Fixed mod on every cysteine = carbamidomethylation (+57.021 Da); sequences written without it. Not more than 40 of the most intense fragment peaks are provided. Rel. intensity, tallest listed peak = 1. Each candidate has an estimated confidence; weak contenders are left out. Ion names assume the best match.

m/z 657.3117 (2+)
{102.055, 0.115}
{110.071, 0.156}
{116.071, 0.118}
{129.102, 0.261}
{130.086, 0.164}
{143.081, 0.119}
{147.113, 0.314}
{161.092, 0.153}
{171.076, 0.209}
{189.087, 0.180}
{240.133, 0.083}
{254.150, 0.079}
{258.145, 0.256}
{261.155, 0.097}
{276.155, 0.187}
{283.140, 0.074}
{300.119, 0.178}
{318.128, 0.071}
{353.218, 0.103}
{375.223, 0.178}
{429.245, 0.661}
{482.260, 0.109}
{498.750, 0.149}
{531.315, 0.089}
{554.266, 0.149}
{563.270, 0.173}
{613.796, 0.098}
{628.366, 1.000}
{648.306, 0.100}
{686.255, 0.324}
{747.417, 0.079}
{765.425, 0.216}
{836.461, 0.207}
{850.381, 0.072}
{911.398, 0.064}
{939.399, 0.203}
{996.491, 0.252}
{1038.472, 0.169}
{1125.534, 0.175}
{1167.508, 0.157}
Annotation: {"102.055": "immonium E", "110.071": "immonium H", "129.102": "y1-18", "130.086": "y1-17", "147.113": "y1", "161.092": "a2", "171.076": "b2-18", "189.087": "b2", "254.150": "int(PGV)", "258.145": "y2-18", "276.155": "y2", "300.119": "b3-18", "318.128": "b3", "353.218": "int(PGVV)", "375.223": "y3", "482.260": "int(PGVVE)", "498.750": "y9^2", "531.315": "y5", "554.266": "y10-18^2", "563.270": "y10^2", "613.796": "y11^2", "628.366": "y6", "648.306": "p-18^2", "686.255": "b6", "747.417": "y7-18", "765.425": "y7", "836.461": "y8", "911.398": "a9", "939.399": "b9", "996.491": "y9", "1038.472": "b10", "1125.534": "y10", "1167.508": "b11"}
Candidate sequences:
#1 STECAHPGVVEK [near certain, 99%]
Molecular formula: C54H88N16O20S | Mass error: +0.5 ppm | Share of listed intensity explained: 84% | Bond coverage: 10 of 11 | Protein match: Sodium- and chloride-dependent transporter XTRP3B (Slc6a20b, O88575) | Location: 35-46 | Protein's organism: Mus musculus | Neutral mass: 1312.609 Da | Order not fixed by the main ion series: G8-V9

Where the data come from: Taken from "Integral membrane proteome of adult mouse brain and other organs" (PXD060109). Derived from Mus musculus. The sample: genotype: wild type; material: kidney; extract: integral membrane fraction (carbonate-extracted); time: adult. Enzymatic digestion was performed using trypsin.